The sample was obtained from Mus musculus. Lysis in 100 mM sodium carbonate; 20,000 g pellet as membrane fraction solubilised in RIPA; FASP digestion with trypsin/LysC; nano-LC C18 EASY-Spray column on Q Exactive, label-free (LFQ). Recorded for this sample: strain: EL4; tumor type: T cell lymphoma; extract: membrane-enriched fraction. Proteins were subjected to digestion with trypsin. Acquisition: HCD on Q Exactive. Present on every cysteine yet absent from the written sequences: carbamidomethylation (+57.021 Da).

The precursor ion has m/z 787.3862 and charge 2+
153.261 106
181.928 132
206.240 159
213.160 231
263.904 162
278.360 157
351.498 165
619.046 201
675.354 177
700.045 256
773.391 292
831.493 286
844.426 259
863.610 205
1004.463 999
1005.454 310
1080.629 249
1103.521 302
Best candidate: VLEEVCASSQGPAAR, probability 90%
Theoretical neutral mass: 1572.7566 Da; Mass error: +0.8 ppm; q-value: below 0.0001; Organism: Mus musculus; Order not fixed by the main ion series: V1-L2, E3-V5, S8-Q10, G11-R15
What each peak is: b2 at 213.160, y8 at 773.391, y9 at 844.426, y10 at 1004.463, b10 at 1103.521